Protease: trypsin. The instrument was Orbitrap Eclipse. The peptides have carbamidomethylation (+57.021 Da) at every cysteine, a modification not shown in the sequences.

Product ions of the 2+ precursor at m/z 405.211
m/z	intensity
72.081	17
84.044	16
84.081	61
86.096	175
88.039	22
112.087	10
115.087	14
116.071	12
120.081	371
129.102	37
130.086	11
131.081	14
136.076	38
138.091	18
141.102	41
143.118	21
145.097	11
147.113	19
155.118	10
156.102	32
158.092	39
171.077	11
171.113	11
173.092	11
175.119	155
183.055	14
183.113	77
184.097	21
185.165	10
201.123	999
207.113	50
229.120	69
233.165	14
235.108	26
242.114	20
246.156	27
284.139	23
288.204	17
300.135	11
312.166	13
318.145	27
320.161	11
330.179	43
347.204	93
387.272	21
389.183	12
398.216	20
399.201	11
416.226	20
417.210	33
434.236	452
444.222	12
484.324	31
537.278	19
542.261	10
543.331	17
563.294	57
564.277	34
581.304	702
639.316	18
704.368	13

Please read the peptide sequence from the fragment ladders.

The neutral mass is 808.407 Da for the 2+ precursor at m/z 405.211.

Here is the y series, read from the C-terminus and starting from water plus a proton (19.018):
y1 175.119: +156.101 = R
y2 246.156: +71.037 = A
y3 347.204: +101.048 = T
y4 434.236: +87.032 = S
y5 581.304: +147.068 = F
MH+ minus the last y ion: 228.11 = a gap that may be D + L/I, or E + V, or M + P (this step gives no order)

That gives <228.11>FSTAR; these steps do not settle the rest.

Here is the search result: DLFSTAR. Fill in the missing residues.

The gap of 228.11 is DL, calculated 228.111.
Peptide mass: 808.408 Da (calculated).

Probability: 99%
Labelled peaks: [(175.119, "y1"), (246.156, "y2"), (347.204, "y3"), (434.236, "y4"), (581.304, "y5"), (229.120, "b2"), (158.092, "y1-NH3"), (330.179, "y3-NH3"), (416.226, "y4-H2O"), (417.210, "y4-NH3"), (563.294, "y5-H2O"), (88.039, "a1"), (201.123, "a2"), (145.097, "int. TA-CO"), (173.092, "int. TA"), (207.113, "int. FS-CO"), (235.108, "int. FS"), (86.096, "imm(L/I)"), (112.087, "imm(R-NH3)"), (120.081, "imm(F)")]